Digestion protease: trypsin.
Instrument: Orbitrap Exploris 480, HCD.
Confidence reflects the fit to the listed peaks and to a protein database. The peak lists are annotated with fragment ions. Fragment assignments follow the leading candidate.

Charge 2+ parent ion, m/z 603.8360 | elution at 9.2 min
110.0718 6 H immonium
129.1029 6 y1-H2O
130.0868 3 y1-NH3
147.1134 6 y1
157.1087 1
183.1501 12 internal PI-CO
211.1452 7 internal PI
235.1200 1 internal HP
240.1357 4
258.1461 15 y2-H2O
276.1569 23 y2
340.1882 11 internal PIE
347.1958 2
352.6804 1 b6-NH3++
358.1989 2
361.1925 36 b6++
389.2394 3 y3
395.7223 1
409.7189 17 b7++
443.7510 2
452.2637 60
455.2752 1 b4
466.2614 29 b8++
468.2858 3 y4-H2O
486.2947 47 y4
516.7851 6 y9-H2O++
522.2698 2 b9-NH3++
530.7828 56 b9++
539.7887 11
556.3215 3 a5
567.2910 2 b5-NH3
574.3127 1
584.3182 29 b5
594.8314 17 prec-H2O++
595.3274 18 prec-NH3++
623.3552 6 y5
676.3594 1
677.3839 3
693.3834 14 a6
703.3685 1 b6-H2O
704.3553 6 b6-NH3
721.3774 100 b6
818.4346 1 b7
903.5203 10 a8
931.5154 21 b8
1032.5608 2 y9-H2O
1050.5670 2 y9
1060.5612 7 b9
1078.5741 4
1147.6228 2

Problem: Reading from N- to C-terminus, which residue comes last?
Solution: K (lysine).

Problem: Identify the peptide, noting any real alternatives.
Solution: RINAEHPIEK (99%)